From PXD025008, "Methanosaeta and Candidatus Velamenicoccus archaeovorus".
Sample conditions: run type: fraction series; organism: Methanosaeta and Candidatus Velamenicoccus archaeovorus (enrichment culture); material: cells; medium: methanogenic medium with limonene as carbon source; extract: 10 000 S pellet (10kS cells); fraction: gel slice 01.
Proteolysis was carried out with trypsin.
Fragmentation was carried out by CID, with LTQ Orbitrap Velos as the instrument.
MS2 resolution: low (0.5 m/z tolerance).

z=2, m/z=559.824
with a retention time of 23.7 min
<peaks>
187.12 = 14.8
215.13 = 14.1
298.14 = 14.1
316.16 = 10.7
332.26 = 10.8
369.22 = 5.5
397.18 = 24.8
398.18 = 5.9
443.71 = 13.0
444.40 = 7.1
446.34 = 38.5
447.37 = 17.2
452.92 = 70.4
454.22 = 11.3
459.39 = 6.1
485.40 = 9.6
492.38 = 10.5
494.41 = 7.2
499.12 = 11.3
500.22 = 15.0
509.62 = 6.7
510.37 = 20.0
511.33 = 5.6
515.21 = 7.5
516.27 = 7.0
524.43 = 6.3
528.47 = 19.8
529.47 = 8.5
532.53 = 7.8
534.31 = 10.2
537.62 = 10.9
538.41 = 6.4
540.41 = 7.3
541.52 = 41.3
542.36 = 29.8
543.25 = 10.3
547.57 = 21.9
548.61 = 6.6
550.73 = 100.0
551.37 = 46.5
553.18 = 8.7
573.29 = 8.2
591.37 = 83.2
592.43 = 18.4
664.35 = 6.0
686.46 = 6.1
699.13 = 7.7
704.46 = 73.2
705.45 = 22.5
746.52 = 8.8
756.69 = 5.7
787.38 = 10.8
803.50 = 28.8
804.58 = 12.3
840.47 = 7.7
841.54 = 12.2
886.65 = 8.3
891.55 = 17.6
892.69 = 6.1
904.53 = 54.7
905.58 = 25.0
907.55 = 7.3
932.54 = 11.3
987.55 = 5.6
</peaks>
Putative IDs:
#1 TLTVLGSN[Deamidated]GKK - 98%
PTMs: deamidation on N8
Molecular formula: C48H87N13O17
Neutral mass: 1117.633 Da
Matched peaks:
mz,ion
187.12,a2
215.13,b2
298.14,b3-H2O
316.16,b3
332.26,y3
452.92,y9²⁺
510.37,b5-H2O
511.33,b5-H2O iso1
528.47,b5
529.47,b5 iso1
534.31,y5
550.73,parent-H2O²⁺
591.37,y6
592.43,y6 iso1
686.46,y7-H2O
704.46,y7
705.45,y7 iso1
787.38,b8
803.50,y8
804.58,y8 iso1
904.53,y9
905.58,y9 iso1